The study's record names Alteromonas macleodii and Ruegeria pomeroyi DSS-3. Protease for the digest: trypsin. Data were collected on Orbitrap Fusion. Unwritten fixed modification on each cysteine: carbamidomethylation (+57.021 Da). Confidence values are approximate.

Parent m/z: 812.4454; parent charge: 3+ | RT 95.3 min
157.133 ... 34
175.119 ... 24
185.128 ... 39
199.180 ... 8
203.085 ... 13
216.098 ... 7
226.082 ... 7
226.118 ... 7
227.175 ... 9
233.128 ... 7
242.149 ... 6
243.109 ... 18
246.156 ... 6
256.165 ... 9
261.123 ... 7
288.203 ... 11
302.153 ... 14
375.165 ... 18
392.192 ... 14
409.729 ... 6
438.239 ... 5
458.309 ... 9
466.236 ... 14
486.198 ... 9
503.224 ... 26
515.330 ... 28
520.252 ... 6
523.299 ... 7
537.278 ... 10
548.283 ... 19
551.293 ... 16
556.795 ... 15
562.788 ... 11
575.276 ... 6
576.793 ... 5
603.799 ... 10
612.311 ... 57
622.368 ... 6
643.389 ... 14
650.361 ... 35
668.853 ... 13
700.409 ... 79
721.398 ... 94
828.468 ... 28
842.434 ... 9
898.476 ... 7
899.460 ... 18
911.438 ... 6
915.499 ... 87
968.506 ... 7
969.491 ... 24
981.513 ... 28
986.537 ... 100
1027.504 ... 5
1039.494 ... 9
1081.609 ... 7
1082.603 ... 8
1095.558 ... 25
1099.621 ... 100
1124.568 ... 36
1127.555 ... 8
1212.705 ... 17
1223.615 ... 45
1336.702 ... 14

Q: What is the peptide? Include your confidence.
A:
#1 ALASAHVAPYNQILASQGQGGLLR [high, 99%]

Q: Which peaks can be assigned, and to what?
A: 1099.62 [y11]; 986.54 [y10]; 721.40 [b8]; 915.50 [y9]; 700.41 [y7]; 612.31 [b12++]; 1223.62 [b12]; 185.13 [b2]; 650.36 [b7]; 157.13 [a2]; 515.33 [y5]; 981.51 [b10]; 828.47 [y8]; 503.22 [PYNQ internal]; 1095.56 [b11]; 175.12 [y1]; 548.28 [b11++]; 243.11 [NQ internal]; 375.17 [PYN internal]; 1212.71 [y12]; 551.29 [b6]; 643.39 [y6]; 1336.70 [b13]; 668.85 [b13++]; 288.20 [y2]; 603.80 [b12-NH3++]; 256.17 [b3]; 227.18 [IL internal]; 458.31 [y4]; 1082.60 [y11-NH3]; 199.18 [IL-CO internal]; 1081.61 [y11-H2O]; 898.48 [y9-NH3]; 523.30 [a6]; 261.12 [PY internal]; 216.10 [SQ internal]; 233.13 [PY-CO internal]; 409.73 [b9++]; 622.37 [a7]; 242.15 [QI internal]

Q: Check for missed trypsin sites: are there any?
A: No missed sites.

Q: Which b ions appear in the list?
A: b2, b3, b6, b7, b8, b9, b10, b11, b12 and b13.

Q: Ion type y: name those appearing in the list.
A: y1, y2, y4, y5, y6, y7, y8, y9, y10, y11 and y12.

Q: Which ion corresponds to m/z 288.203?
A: The ion y2 accounts for m/z 288.203: the last 2 residues (LR), charge 1+.